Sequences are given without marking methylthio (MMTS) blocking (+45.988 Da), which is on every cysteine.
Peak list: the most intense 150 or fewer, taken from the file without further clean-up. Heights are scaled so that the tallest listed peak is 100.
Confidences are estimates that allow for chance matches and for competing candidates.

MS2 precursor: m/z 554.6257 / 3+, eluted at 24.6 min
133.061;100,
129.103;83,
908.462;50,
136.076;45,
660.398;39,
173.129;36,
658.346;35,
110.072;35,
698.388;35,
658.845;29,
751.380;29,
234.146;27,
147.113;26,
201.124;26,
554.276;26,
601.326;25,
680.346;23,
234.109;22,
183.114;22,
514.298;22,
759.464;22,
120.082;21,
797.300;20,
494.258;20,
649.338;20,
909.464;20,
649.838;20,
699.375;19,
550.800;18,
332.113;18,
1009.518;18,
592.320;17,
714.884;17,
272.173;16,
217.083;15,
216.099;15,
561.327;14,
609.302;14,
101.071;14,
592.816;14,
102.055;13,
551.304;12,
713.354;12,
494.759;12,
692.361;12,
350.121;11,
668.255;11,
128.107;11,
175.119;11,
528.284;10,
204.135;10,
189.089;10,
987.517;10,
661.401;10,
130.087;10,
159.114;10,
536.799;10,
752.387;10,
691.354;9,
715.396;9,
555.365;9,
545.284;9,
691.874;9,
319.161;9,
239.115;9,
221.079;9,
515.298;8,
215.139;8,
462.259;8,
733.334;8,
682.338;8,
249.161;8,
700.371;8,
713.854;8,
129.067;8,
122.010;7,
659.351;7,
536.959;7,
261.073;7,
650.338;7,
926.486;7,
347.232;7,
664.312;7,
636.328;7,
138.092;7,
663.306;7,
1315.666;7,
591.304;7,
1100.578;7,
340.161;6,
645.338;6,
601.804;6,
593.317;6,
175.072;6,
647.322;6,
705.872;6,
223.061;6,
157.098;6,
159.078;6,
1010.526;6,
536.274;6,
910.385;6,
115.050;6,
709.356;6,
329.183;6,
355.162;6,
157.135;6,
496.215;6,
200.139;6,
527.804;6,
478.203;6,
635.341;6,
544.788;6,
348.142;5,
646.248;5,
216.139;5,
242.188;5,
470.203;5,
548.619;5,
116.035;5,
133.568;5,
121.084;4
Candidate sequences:
#1 LKHEHLNDITNLTN - 0.99
Modified residues: none | Formula: C71H116N22O24 | Mass error: +1.2 ppm | Intensity explained: 29% | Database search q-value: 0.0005 | Organism: Saccharomyces cerevisiae | Stretches of unproven order: L1-K2, H3-H5, L6-D8
Identified fragments: [(133.061, "y1"), (234.109, "y2"), (242.188, "b2"), (645.338, "b5"), (987.517, "b8"), (494.258, "b8²⁺"), (1100.578, "b9"), (550.800, "b9²⁺"), (601.326, "b10²⁺"), (1315.666, "b11"), (658.346, "b11²⁺"), (714.884, "b12²⁺"), (115.050, "y1-H2O"), (116.035, "y1-NH3"), (216.099, "y2-H2O"), (217.083, "y2-NH3"), (329.183, "y3-H2O"), (592.320, "b10-H2O²⁺"), (649.338, "b11-H2O²⁺"), (705.872, "b12-H2O²⁺"), (548.619, "parent-H2O³⁺"), (102.055, "imm(E)"), (110.072, "imm(H)"), (494.759, "b8²⁺+i"), (551.304, "b9²⁺+i"), (649.838, "b11-H2O²⁺+i"), (650.338, "b11-H2O²⁺+2i"), (658.845, "b11²⁺+i"), (659.351, "b11²⁺+2i")]

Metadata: Organism: Saccharomyces cerevisiae. Sample details: material: mitochondria; method: Orbitrap Exploris 480, DDA positive mode. Proteolysis was carried out with trypsin.